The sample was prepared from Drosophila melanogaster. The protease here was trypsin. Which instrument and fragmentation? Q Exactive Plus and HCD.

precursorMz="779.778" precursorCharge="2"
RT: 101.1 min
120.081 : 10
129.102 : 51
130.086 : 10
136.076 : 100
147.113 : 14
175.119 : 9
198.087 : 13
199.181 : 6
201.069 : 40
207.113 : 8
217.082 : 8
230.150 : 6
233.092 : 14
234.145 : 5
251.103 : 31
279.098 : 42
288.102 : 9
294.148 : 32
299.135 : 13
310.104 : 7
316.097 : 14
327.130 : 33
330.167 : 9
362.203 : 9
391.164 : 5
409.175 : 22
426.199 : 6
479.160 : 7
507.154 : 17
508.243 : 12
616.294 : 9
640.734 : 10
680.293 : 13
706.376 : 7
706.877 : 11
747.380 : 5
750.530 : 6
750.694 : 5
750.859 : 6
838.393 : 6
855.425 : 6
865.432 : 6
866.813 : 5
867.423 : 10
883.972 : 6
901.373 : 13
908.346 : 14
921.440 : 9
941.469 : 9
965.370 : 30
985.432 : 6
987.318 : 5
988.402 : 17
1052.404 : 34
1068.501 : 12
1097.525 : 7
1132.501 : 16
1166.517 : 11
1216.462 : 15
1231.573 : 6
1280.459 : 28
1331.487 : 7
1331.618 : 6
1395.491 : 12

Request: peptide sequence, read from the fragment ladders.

The precursor, m/z 779.778 with charge state 2+, has neutral mass 1557.541 Da.

From a start of water plus a proton (19.018), the y ions read from the C-terminal end:
y1 147.113: +128.095 = K
y2 294.148: +147.035 = M(+15.99)
y3 409.175: +115.027 = D
y4 508.243: +99.068 = V
y6 680.293: +172.050 = a gap that fits D + G (order open)
y7 908.346: +228.053 = C(+125.05)
y8 965.370: +57.024 = G
y9 1052.404: +87.034 = S
y10 1280.459: +228.055 = C(+125.05)
y11 1395.491: +115.032 = D
The last y ion falls 163.06 short of MH+, which corresponds to Y

b ladder, starting at 1.007 for a proton, read from the N-terminus:
b2 279.098: +278.091 = a gap that fits D + Y, or F + M, or M + M(+15.99) (order open)
b3 507.154: +228.056 = C(+125.05)

The steps fix YDC[Nethylmaleimide]SGC[Nethylmaleimide]<gap 172.050>VDM[Oxidation]K, where a mass stands for residues that they leave open.

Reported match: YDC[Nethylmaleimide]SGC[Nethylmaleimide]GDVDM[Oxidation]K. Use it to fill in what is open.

GD accounts for the 172.050 gap (calc. 172.048).
Total: 1557.542 Da calculated, 1557.541 Da from the precursor.

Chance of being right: 99%
Interpreted peaks: y1-H2O at 129.102 | y1-NH3 at 130.086 | imm. Y at 136.076 | y1 at 147.113 | y2-CH4SO at 230.150 | a2 at 251.103 | b2 at 279.098 | int C[Nethylmaleimide]S-CO at 288.102 | y2 at 294.148 | int C[Nethylmaleimide]S at 316.097 | y3-H2O at 391.164 | y3 at 409.175 | a3 at 479.160 | b3 at 507.154 | y4 at 508.243 | y6-CH4SO at 616.294 | y10++ at 640.734 | y6 at 680.293 | y8-CH4SO at 901.373 | y7 at 908.346 | y8 at 965.370 | y9-CH4SO at 988.402 | y9 at 1052.404 | y10-CH4SO at 1216.462 | y10 at 1280.459 | y11-CH4SO at 1331.487 | y11 at 1395.491